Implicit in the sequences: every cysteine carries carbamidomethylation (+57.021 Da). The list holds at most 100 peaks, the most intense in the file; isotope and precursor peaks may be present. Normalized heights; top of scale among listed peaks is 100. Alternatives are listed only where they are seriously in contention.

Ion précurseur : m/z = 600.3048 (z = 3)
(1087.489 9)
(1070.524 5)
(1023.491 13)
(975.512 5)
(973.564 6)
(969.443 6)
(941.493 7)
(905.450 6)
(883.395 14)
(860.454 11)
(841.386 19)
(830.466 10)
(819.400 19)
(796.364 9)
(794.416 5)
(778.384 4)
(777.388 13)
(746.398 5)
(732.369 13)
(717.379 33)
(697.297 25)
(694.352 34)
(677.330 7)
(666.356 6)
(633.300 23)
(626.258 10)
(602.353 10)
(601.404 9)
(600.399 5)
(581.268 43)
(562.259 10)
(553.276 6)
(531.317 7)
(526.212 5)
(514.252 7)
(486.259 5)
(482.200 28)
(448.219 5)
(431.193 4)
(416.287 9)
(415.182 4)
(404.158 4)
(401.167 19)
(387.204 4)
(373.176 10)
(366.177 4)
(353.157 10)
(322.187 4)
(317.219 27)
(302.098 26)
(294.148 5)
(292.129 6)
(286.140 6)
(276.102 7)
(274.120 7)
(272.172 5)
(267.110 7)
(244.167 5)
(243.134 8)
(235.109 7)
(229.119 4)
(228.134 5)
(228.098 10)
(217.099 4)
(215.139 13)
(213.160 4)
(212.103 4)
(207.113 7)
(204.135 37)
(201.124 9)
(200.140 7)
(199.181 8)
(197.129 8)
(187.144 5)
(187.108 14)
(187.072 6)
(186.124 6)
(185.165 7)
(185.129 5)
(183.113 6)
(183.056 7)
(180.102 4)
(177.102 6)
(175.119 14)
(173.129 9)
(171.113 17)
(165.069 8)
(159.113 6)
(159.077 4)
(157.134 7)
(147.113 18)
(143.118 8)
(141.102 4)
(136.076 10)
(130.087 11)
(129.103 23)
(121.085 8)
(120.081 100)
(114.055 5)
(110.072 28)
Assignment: NTHEVIM[+15.9949]QLDADVIGK (confidence 99%)
Theoretical neutral mass: 1797.8931 Da | Share of listed intensity explained: 44% | Backbone bonds with an ion: 13 of 15 | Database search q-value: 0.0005 | Source protein: SFRICE_018641 (LOC118278695, A0A2H1X2L2) | Observed mass: 1797.893 Da | Stretches of unproven order: N1-H3
Ions assigned: {"110.072": "imm. H", "129.103": "y(1)-H2O", "130.087": "y(1)-NH3", "147.113": "y(1)", "159.113": "y(3)^2", "186.124": "y(2)-H2O", "187.108": "y(2)-NH3", "204.135": "y(2)", "286.140": "internal-ADV", "302.098": "internal-DAD", "317.219": "y(3)", "353.157": "b(3)", "366.177": "internal-HEV", "401.167": "internal-DADV", "415.182": "internal-LDAD", "416.287": "y(4)", "482.200": "b(4)", "531.317": "y(5)", "553.276": "a(5)", "581.268": "b(5)", "602.353": "y(6)", "666.356": "a(6)", "677.330": "b(6)-NH3", "694.352": "b(6)", "717.379": "y(7)", "777.388": "b(7)-CH4SO", "830.466": "y(8)", "841.386": "b(7)", "905.450": "b(8)-CH4SO", "941.493": "y(9)-NH3", "969.443": "b(8)"}

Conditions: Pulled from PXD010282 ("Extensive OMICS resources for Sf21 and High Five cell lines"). Organisms in this study: Spodoptera frugiperda and Trichoplusia ni. Sample conditions: strain: Sf21; material: cells; extract: tryptic peptides, high pH reversed-phase prefractionated; method: MaxQuant Andromeda peak list, HCD FTMS. Enzyme: trypsin. Fragment m/z values are singly charged equivalents where a charge could be assigned, and as recorded otherwise.